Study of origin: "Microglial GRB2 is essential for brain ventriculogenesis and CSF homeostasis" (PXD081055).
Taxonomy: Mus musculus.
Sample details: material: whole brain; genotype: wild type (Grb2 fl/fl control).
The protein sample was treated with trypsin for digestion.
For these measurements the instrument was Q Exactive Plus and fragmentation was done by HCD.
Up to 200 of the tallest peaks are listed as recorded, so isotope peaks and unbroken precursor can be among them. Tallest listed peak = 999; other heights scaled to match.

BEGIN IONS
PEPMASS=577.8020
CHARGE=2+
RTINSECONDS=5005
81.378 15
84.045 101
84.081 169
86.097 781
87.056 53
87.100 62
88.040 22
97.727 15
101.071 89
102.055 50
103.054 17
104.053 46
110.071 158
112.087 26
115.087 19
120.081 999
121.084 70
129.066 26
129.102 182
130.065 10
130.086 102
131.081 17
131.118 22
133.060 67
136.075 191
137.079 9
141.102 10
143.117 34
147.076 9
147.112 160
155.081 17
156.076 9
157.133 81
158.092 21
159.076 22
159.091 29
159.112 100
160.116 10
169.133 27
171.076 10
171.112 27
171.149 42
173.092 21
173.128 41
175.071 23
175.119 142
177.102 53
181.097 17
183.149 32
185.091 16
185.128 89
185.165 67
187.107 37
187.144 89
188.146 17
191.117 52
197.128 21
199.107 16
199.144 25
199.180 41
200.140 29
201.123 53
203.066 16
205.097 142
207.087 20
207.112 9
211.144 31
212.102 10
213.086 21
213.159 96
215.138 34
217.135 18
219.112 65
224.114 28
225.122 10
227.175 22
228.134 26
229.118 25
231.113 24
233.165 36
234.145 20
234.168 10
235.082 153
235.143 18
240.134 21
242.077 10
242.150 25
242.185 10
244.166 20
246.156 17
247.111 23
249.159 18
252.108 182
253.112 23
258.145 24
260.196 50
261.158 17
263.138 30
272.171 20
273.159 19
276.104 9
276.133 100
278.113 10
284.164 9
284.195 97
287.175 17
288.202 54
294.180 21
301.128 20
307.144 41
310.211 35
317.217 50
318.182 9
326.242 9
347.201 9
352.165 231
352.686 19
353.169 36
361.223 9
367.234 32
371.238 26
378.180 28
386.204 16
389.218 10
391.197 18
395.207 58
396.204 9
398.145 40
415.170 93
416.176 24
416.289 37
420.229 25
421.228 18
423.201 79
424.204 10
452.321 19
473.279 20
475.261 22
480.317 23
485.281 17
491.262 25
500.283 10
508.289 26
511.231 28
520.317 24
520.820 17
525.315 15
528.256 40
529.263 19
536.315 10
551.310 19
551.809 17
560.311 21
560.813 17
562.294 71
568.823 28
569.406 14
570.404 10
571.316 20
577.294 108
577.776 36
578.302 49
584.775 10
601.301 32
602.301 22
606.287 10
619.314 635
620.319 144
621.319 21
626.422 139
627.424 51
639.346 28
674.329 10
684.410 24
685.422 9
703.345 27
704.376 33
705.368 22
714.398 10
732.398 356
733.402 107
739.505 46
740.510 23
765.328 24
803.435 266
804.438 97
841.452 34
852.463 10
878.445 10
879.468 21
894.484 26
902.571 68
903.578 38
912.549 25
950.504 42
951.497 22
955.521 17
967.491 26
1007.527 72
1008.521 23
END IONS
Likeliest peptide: FGFAIGSQTAR
Probability: 99%
Theoretical neutral mass: 1153.5880 Da
Cleavages seen: 10 of 10
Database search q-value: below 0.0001
Protein: PEST proteolytic signal-containing nuclear protein (Pcnp, Q6P8I4)
Location: 71-81
Taxon: Mus musculus
Peaks accounted for: 84.045 -> Imm-Q-NH3, 86.097 -> Imm-L/I, 87.100 -> Imm-L/I iso1, 101.071 -> Imm-Q, 112.087 -> Imm-R-NH3, 120.081 -> Imm-F, 121.084 -> Imm-F iso1, 143.117 -> internal IG-CO, 155.081 -> internal TA-H2O, 157.133 -> internal AI-CO, 158.092 -> y1-NH3, 171.112 -> internal IG, 173.092 -> internal TA, 175.119 -> y1, 177.102 -> a2, 185.128 -> internal AI, 191.117 -> internal FA-CO, 205.097 -> b2, 219.112 -> internal FA, 240.134 -> internal IGS-H2O, 242.150 -> internal AIG, 246.156 -> y2, 258.145 -> internal IGS, 276.133 -> internal GFA, 347.201 -> y3, 352.165 -> b3, 353.169 -> b3 iso1, 386.204 -> internal IGSQ, 389.218 -> internal GFAI, 395.207 -> a4, 423.201 -> b4, 424.204 -> b4 iso1, 475.261 -> y4, 562.294 -> y5, 601.301 -> y6-H2O, 602.301 -> y6-H2O iso1, 619.314 -> y6, 620.319 -> y6 iso1, 621.319 -> y6 iso2, 732.398 -> y7, 733.402 -> y7 iso1, 803.435 -> y8, 804.438 -> y8 iso1, 950.504 -> y9, 1007.527 -> y10